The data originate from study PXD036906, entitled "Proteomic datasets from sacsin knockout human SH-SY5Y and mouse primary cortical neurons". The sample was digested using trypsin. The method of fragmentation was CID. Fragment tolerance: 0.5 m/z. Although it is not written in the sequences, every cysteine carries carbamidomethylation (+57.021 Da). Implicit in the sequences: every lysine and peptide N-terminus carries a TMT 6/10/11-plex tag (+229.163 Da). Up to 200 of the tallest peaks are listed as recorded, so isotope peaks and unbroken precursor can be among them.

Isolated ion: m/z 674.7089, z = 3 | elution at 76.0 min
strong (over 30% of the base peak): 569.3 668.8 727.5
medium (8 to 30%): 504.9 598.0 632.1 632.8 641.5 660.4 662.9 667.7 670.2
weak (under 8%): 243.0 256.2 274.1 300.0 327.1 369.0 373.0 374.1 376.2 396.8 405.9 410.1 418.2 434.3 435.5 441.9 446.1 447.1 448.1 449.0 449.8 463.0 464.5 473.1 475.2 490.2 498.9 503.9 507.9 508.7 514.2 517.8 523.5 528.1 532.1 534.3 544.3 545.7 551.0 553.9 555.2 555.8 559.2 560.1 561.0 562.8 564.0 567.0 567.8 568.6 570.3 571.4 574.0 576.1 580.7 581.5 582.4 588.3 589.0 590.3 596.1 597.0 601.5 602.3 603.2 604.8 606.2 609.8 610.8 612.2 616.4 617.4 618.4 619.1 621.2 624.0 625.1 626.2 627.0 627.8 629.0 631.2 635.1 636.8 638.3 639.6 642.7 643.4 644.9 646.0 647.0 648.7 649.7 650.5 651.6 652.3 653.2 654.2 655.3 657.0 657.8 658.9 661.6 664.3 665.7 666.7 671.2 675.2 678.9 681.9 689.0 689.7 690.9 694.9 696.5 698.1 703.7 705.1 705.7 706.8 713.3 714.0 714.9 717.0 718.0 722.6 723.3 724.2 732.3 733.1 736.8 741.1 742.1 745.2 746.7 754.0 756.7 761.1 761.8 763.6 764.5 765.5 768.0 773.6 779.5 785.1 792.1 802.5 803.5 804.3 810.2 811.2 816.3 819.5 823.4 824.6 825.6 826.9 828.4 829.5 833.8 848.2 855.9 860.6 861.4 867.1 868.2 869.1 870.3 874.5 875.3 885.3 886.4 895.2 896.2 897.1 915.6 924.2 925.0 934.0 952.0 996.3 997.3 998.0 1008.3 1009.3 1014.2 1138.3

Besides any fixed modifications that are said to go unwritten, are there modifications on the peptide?
The answer is no.

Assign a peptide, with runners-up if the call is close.
EYPLYIEGSATPVVVR, 0.99

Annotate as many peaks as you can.
- y6, 670.2
- y8 +SA, 828.4
- y9 +G, 885.3
- b4, 732.3
- b5 +Y, 895.2
- b6 +I, 1008.3
- b8^2 +EG, 598.0
- b9^2 +S, 641.5
- b11^2 +AT, 727.5
- y8-H2O, 810.2
- y10-H2O, 996.3
- b9-H2O^2, 632.1
- b10-H2O^2, 667.7
- b6^2 or b2-NH3, 504.9
- y5 or b7^2, 569.3
- parent-H2O^3, 668.8
- y6 iso1, 671.2
- b4 iso1, 733.1
- y8 iso1, 829.5
- y9 iso1, 886.4
- b5 iso1, 896.2
- b6 iso1, 1009.3

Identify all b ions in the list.
b4, b5, b6, b8, b9 and b11.

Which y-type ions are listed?
y6, y8 and y9.

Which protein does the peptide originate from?
FERM domain-containing protein 4A (Frmd4a, Q8BIE6), residues 818 to 833.

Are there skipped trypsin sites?
No missed cleavages.